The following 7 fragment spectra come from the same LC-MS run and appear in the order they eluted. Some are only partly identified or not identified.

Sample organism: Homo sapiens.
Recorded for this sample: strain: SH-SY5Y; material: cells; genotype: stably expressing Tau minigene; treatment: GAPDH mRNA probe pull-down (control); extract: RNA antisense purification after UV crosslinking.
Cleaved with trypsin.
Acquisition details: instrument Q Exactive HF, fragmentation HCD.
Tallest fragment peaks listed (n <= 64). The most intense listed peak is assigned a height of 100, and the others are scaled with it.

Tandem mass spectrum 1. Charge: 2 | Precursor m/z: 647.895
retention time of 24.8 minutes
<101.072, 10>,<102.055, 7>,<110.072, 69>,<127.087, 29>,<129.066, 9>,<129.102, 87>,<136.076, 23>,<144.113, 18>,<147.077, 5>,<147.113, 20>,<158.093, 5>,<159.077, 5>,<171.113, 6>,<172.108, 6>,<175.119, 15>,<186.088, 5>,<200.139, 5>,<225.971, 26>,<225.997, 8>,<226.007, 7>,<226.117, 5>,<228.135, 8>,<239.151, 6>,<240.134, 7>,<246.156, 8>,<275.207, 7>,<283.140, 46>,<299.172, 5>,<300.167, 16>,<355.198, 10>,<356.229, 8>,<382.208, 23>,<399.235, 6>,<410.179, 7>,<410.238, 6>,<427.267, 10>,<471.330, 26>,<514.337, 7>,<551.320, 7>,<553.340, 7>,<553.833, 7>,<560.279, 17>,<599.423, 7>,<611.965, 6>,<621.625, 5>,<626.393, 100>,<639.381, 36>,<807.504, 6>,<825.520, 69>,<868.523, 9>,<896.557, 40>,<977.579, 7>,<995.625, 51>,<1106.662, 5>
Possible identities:
* K[+43.0058]QVAPEKPVKK, fairly high, 90%
Annotation:
101.072 → Imm-Q
102.055 → Imm-E
129.102 → y1-18
144.113 → a1
147.113 → y1
171.113 → internal-VA
200.139 → internal-QV-28
228.135 → internal-QV
275.207 → y2
283.140 → b2-17
299.172 → internal-QVA
300.167 → b2
355.198 → internal-PEK
382.208 → b3-17
399.235 → b3
471.330 → y4
551.320 → internal-PEKPV
553.340 → y10-18(2+)
553.833 → y10-17(2+)
599.423 → y5
639.381 → parent-17(2+)
807.504 → y7-18
825.520 → y7
896.557 → y8
995.625 → y9
1106.662 → y10-17

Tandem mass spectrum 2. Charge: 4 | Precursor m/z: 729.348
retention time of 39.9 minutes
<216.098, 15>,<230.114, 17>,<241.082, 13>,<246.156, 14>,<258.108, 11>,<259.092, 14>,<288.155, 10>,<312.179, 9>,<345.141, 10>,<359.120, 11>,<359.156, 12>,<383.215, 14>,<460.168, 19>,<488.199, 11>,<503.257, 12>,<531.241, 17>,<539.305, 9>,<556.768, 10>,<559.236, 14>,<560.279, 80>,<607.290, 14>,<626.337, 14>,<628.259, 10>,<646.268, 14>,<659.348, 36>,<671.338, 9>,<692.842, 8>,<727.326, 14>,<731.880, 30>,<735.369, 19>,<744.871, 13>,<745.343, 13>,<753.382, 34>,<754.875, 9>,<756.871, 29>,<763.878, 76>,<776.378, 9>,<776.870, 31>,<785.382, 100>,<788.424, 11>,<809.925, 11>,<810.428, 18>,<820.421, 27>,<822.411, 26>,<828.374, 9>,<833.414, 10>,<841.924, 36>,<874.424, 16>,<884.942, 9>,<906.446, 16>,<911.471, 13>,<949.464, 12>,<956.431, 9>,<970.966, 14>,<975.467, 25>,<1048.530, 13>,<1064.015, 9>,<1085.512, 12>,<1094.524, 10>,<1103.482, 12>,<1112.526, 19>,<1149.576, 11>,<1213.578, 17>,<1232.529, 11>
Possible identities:
* SVTNEDVTQEELGGAK[+43.0058]THTTM[+15.9949]SGVAHR, fairly high, 85%
Annotation:
216.098 → internal-TN
230.114 → internal-TQ
241.082 → internal-EE-18
258.108 → internal-QE
259.092 → internal-EE
288.155 → b3
312.179 → y2
345.141 → internal-TNE
359.120 → internal-NED
359.156 → internal-TQE
383.215 → y3
460.168 → internal-TNED
488.199 → internal-TQEE
531.241 → b5
539.305 → y5
556.768 → y10(2+)
607.290 → y11(2+)
626.337 → y6
628.259 → b6-18
646.268 → b6
692.842 → y12(2+)
727.326 → b7-18
745.343 → b7
753.382 → y15-64(2+)
756.871 → y14(2+)
776.378 → y15-18(2+)
776.870 → y15-17(2+)
785.382 → y15(2+)
809.925 → y16-64(2+)
810.428 → y16-64(2+)+i
828.374 → b8-18
833.414 → y16-17(2+)
841.924 → y16(2+)
874.424 → y8
906.446 → y17(2+)
911.471 → y9-64
956.431 → b9-18
970.966 → y18(2+)
975.467 → y9
1048.530 → y10-64
1085.512 → y20(2+)
1094.524 → y10-18
1103.482 → b10
1112.526 → y10
1149.576 → y11-64
1213.578 → y11
1232.529 → b11

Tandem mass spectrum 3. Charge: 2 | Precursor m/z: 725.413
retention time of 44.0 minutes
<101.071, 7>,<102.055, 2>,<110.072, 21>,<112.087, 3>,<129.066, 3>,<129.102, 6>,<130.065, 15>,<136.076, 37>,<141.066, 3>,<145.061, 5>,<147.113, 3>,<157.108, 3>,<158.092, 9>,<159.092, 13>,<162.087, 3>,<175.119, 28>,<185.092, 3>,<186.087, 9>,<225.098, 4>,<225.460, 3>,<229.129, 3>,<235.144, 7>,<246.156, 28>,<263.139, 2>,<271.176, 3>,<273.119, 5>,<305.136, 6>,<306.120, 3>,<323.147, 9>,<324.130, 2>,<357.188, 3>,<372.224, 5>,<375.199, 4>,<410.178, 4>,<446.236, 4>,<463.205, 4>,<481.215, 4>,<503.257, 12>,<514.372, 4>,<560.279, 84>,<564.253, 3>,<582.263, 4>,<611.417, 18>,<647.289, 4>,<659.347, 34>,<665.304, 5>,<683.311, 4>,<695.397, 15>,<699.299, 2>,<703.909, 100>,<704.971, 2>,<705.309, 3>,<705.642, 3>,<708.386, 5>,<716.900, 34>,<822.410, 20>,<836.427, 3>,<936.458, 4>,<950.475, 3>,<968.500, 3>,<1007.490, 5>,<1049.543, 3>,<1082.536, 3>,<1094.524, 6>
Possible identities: no reliable match

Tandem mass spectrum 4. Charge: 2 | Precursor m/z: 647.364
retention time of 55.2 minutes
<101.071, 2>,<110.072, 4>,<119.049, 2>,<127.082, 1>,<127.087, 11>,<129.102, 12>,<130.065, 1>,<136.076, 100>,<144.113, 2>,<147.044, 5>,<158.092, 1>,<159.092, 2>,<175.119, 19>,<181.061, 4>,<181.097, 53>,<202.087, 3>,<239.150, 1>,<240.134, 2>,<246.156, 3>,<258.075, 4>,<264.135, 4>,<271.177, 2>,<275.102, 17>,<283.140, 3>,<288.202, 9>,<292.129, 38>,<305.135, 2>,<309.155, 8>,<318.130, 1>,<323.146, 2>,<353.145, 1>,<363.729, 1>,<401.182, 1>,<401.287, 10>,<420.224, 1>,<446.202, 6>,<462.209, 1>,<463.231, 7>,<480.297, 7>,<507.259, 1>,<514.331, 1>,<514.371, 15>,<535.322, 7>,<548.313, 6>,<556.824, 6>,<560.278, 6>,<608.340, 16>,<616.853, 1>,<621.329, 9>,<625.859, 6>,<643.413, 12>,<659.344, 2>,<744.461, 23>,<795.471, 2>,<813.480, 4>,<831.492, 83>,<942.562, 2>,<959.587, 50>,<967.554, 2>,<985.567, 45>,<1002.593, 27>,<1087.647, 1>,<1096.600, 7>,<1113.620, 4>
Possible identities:
* YQK[+43.0058]STELLIR, fairly high, 90%
Annotation:
101.071 → Imm-Q
136.076 → Imm-Y
158.092 → y1-17
175.119 → y1
264.135 → a2
271.177 → y2-17
275.102 → b2-17
288.202 → y2
292.129 → b2
318.130 → internal-STE
363.729 → y6-18(2+)
401.287 → y3
446.202 → b3-17
463.231 → b3
514.371 → y4
556.824 → y9-18(2+)
643.413 → y5
744.461 → y6
813.480 → y7-18
831.492 → y7
985.567 → y8-17
1002.593 → y8
1113.620 → y9-17

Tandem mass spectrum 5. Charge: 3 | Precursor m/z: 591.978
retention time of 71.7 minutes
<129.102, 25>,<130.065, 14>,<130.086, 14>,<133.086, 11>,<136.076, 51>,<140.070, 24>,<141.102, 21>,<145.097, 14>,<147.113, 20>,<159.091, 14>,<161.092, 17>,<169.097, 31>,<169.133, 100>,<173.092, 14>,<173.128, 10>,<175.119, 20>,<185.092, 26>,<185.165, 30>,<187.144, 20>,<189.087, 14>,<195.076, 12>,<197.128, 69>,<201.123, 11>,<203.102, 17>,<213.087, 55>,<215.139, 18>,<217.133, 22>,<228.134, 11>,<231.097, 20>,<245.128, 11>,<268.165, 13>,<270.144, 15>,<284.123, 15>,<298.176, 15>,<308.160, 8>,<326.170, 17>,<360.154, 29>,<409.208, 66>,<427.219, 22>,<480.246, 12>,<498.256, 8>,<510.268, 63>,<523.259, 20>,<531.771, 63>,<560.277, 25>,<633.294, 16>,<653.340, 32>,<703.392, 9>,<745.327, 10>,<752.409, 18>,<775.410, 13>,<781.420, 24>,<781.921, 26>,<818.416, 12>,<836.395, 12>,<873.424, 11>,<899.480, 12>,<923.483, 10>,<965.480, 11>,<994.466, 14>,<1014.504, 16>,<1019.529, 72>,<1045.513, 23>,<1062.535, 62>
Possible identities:
* ETITAPVPFDFTHK[+43.0058]K, low, 40%
Annotation:
129.102 → y1-18
130.086 → y1-17
147.113 → y1
203.102 → a2
213.087 → b2-18
231.097 → b2
268.165 → internal-APV
270.144 → internal-TAP
326.170 → b3-18
360.154 → internal-PFD
427.219 → b4-18
498.256 → b5-18
523.259 → y8-17(2+)
531.771 → y8(2+)
703.392 → y5
745.327 → internal-PFDFTH
818.416 → y6
965.480 → y7
1045.513 → y8-17
1062.535 → y8

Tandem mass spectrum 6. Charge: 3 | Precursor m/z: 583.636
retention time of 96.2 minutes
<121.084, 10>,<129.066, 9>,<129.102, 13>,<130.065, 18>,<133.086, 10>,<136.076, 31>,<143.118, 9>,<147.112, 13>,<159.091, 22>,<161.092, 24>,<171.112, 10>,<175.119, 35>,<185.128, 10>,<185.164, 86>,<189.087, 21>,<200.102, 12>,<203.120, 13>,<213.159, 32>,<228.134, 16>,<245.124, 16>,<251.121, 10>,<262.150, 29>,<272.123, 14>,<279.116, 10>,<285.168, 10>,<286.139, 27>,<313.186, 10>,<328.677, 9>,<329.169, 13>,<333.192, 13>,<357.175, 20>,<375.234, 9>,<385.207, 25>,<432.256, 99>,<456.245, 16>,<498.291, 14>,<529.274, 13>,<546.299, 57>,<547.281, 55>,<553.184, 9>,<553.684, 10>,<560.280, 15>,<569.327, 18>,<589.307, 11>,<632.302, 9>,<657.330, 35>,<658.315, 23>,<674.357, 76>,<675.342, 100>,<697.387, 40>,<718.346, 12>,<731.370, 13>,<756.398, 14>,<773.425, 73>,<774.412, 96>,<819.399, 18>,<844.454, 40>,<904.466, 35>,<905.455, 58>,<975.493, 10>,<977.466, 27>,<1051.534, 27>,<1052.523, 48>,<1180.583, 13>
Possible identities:
* IVGDLAQFMVQN[+0.9840]GLSR, fairly high, 85%
* IVGDLAQFMVQ[+0.9840]NGLSR, very low, 10%
The fragments leave the site open.
Annotation (first sequence):
143.118 → internal-GL-28
171.112 → internal-GL
175.119 → y1
185.128 → internal-LA
185.164 → a2
200.102 → internal-AQ
213.159 → b2
228.134 → internal-VQ
245.124 → y2-17
251.121 → internal-FM-28
262.150 → y2
272.123 → internal-VGD
279.116 → internal-FM
286.139 → internal-GDL
313.186 → internal-LAQ
329.169 → y6-18(2+)
357.175 → internal-GDLA
375.234 → y3
385.207 → b4
432.256 → y4
498.291 → b5
529.274 → y5-18
547.281 → y5
569.327 → b6
657.330 → y6-18
658.315 → y6-17
675.342 → y6
697.387 → b7
756.398 → y7-18
774.412 → y7
844.454 → b8
905.455 → y8
975.493 → b9
1052.523 → y9
1180.583 → y10

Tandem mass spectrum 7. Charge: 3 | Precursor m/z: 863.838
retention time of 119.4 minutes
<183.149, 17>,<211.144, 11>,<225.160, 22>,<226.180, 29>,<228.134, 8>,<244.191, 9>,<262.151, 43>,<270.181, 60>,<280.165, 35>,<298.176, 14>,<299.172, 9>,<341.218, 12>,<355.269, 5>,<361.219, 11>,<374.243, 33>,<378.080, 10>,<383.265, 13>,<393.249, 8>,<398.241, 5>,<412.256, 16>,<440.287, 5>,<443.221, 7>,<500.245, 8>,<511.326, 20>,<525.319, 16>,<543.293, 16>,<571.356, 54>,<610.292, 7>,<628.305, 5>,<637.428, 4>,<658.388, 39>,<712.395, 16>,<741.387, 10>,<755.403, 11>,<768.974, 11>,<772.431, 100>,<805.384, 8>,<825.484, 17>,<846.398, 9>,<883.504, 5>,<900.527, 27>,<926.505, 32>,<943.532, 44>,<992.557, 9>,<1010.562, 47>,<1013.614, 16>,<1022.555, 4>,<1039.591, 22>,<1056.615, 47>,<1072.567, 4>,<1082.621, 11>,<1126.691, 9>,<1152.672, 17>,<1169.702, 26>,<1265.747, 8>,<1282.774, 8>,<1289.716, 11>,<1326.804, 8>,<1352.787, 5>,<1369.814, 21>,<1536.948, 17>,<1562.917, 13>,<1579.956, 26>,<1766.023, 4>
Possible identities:
* VAVLGASGGIGQPLSLLLK[+43.0058]NSPLVSR, fairly high, 90%
Annotation:
183.149 → internal-PL-28
211.144 → internal-PL
228.134 → internal-GGI
262.151 → y2
270.181 → b3
280.165 → internal-PLS-18
298.176 → internal-PLS
299.172 → internal-IGQ
341.218 → internal-AVLG
355.269 → a4
361.219 → y3
383.265 → b4
440.287 → b5
511.326 → b6
571.356 → y5
637.428 → internal-PLSLLL
658.388 → y6
712.395 → b9
755.403 → y7-17
772.431 → y7
825.484 → b10
926.505 → y8-17
943.532 → y8
992.557 → b12-18
1010.562 → b12
1039.591 → y9-17
1056.615 → y9
1152.672 → y10-17
1169.702 → y10
1265.747 → y11-17
1282.774 → y11
1289.716 → b15-18
1352.787 → y12-17
1369.814 → y12
1562.917 → y14-17
1579.956 → y14